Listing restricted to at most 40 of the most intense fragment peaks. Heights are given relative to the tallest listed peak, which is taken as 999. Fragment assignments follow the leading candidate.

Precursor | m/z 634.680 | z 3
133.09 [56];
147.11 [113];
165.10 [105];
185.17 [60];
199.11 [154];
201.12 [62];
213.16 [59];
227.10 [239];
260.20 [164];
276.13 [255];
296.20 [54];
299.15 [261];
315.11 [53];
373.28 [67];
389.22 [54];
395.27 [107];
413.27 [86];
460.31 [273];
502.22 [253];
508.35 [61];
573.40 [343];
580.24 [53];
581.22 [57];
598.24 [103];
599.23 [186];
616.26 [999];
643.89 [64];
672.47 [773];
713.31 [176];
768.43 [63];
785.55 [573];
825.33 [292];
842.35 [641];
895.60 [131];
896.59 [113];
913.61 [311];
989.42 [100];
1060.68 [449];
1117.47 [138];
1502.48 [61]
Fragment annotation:
616.26  b(6)
672.47  y(6)
842.35  b(8)
785.55  y(7)
1060.68  y(9)
573.40  y(5)
913.61  y(8)
825.33  b(8)-NH3
460.31  y(4)
276.13  internal FQ
502.22  b(5)
227.10  internal PE
599.23  b(6)-NH3
713.31  b(7)
260.20  y(2)
199.11  b(2)
895.60  y(8)-H2O
147.11  y(1)
896.59  y(8)-NH3
598.24  b(6)-H2O
989.42  b(9)
373.28  y(3)
643.89  y(11)^2
201.12  internal LS
185.17  internal IV-CO
213.16  internal IV
389.22  internal FQI
ID: PTSTDNPEFQIVLSIIK [confident, 99%]
Share of listed intensity explained: 86% | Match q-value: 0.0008 | Stretches of unproven order: P1-T2, S3-D5

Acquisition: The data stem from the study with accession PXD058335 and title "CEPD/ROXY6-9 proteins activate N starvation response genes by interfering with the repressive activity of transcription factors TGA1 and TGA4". The sample comes from Arabidopsis thaliana. Experimental condition: strain: Col-0; material: root; treatment: biotin 150 µM, 1 h; extract: streptavidin pull-down of biotinylated proteins. The sample was digested using trypsin. What were the spectra measured on? Q Exactive HF. Fragments with a clear isotope pattern were recalculated as singly charged ions.